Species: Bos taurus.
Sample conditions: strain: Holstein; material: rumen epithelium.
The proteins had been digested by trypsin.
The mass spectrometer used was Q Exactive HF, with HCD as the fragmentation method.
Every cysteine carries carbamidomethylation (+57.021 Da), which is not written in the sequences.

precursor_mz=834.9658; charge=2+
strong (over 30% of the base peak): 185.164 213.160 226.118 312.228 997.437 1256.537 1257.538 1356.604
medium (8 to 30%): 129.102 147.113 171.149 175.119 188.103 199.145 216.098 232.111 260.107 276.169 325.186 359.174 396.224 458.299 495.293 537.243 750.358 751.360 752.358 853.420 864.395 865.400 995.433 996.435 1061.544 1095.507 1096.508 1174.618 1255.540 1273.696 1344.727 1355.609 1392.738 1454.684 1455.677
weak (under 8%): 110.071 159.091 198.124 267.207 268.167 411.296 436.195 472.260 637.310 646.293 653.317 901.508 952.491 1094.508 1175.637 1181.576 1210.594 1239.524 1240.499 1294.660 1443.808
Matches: {"PQVAVICGSGLGGLVNK": "90%"}
Elemental formula: C72H125N21O22S; Calculated mass: 1667.9029 Da; Explained intensity: 16%; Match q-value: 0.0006; Neutral mass: 1667.917 Da; Order not fixed by the main ion series: P1-Q2, G8-N16
Peak assignments: 226.118 -> b2, 129.102 -> y1-H2O, 396.224 -> b4, 325.186 -> b3, 1174.618 -> y12, 1061.544 -> y11, 495.293 -> b5, 1344.727 -> y14, 147.113 -> y1, 1273.696 -> y13, 1443.808 -> y15, 198.124 -> a2, 901.508 -> y10